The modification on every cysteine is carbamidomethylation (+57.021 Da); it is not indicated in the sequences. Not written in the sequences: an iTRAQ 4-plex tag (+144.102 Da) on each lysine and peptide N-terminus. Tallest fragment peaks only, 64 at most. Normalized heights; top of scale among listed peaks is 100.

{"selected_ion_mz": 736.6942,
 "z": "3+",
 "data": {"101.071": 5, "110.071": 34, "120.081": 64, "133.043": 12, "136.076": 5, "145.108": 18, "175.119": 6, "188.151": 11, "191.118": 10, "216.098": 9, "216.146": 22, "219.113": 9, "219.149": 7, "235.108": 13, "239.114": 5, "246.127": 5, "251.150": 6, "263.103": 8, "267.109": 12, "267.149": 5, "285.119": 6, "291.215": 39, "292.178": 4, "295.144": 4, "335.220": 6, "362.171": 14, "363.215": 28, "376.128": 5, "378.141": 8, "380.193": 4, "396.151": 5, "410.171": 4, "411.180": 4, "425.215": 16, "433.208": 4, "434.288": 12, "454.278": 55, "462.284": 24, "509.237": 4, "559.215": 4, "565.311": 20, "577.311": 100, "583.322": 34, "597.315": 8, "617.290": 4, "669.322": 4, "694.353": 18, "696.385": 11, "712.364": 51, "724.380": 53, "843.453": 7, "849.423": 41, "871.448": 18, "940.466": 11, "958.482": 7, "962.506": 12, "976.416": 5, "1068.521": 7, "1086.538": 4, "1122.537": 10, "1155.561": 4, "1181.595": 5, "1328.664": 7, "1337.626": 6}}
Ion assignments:
Imm-Q: 101.071
Imm-H: 110.071
Imm-F: 120.081
Imm-C(cam): 133.043
Imm-Y: 136.076
tag ion: 145.108
a1: 188.151
int. SQ: 216.098
b1: 216.146
int. FS: 235.108
int. HE-CO: 239.114
int. LH: 251.150
int. DF: 263.103
int. HE: 267.109
int. FF-CO: 267.149
y1: 291.215
int. FF: 295.144
a2: 335.220
int. FVD: 362.171
b2: 363.215
int. SQC: 376.128
int. HEE-H2O: 378.141
int. LHE: 380.193
int. HEE: 396.151
int. DFF: 410.171
int. CLH: 411.180
y5^2: 425.215
a3: 434.288
y2: 454.278
b3: 462.284
int. FVDF: 509.237
int. HEEY: 559.215
y3-H2O: 565.311
b4: 577.311
y3: 583.322
y8-NH3^2: 617.290
y9^2: 669.322
y4-H2O: 694.353
a5: 696.385
y4: 712.364
b5: 724.380
a6: 843.453
y5: 849.423
b6: 871.448
b7-H2O: 940.466
b7: 958.482
y6: 962.506
b8-H2O: 1068.521
b8: 1086.538
y7: 1122.537
y9: 1337.626
Interpretation: AFVDFFSQCLHEEYK
Confidence in the match: 99%
Calculated monoisotopic mass: 2207.0601 Da; Explained intensity: 92%; Cleavages seen: 14 of 14; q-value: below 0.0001; Protein's organism: Mus musculus; Precursor neutral mass: 2207.061 Da; Order not shown by the fragments: none

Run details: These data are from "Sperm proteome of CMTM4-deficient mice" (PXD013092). Organism(s): Mus musculus. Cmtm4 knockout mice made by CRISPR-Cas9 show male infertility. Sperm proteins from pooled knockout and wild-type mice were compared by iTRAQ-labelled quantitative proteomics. Sample conditions: material: sperm; itraq mix: Cmtm4 knockout and wild type. The digesting enzyme was trypsin. Instrument | Q Exactive.